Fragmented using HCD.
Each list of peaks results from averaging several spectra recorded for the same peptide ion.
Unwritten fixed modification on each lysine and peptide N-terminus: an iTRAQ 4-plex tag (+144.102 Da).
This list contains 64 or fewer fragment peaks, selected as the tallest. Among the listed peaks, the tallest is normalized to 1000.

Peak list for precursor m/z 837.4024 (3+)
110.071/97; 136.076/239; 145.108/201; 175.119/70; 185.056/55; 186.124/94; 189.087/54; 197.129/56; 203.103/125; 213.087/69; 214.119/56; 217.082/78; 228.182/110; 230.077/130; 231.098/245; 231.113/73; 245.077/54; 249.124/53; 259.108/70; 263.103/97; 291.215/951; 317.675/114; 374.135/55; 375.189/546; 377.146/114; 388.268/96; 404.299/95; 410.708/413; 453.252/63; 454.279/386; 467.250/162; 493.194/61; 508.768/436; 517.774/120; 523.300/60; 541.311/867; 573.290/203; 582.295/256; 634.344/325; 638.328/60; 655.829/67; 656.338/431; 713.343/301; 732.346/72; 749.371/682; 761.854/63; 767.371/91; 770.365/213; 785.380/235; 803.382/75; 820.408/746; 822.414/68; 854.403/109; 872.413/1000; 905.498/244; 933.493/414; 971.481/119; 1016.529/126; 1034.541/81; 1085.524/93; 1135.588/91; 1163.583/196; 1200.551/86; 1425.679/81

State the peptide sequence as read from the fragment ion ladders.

The precursor's neutral mass is 2509.185 Da, given m/z 837.4024 and charge 3+.

y series, C-terminal residue first, counted from water plus a proton (19.018):
y1 291.215: +272.197 = K(+144.10)
y2 454.279: +163.064 = Y
y3 541.311: +87.032 = S
y4 656.338: +115.027 = D
y5 785.380: +129.042 = E
y6 872.413: +87.033 = S
y7 971.481: +99.068 = V
y8 1085.524: +114.043 = N
y9 1200.551: +115.027 = D
The last y ion falls 1309.64 short of MH+, which corresponds to a gap, left open

b series, N-terminal end first, starting from the mass of a proton (1.007):
b ion 634.344: +633.337 = a gap, left open
b ion 749.371: +115.027 = D
b ion 820.408: +71.037 = A
b ion 933.493: +113.085 = L/I
b ion 1034.541: +101.048 = T
b ion 1163.583: +129.042 = E
b ion 1425.679: +262.096 = perhaps D + F, or M + M (order unknown)

Joining the ladders at b 1163.583 and y 1200.551: 147.07 = F

Together the steps give [633.337]DALTEFDNVSEDSYK, with each open stretch written as its mass. L = Leu or Ile.

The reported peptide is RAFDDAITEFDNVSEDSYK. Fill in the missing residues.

- (+144.10)-RAFD: calculated 633.336, observed 633.337
Calculated mass 2509.185 Da; observed 2509.185 Da.

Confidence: 99%
Annotated peaks:
291.215 y1
454.279 y2
541.311 y3
656.338 y4
785.380 y5
872.413 y6
971.481 y7
1085.524 y8
1200.551 y9
634.344 b4
317.675 b4++
749.371 b5
375.189 b5++
820.408 b6
410.708 b6++
933.493 b7
467.250 b7++
1034.541 b8
517.774 b8++
1163.583 b9
582.295 b9++
655.829 b10++
1425.679 b11
713.343 b11++
770.365 b12++
523.300 y3-H2O
638.328 y4-H2O
767.371 y5-H2O
854.403 y6-H2O
732.346 b5-NH3
803.382 b6-NH3
1016.529 b8-H2O
508.768 b8-H2O++
573.290 b9-H2O++
761.854 b12-NH3++
905.498 a7
1135.588 a9
186.124 NV-CO internal
189.087 SE-CO internal
203.103 TE-CO internal
213.087 TE-H2O internal
214.119 NV internal
217.082 SE internal
230.077 DN internal
231.098 TE internal
245.077 ED internal
263.103 FD internal
377.146 FDN internal
493.194 TEFD internal
136.076 Imm-Y
145.108 tag ion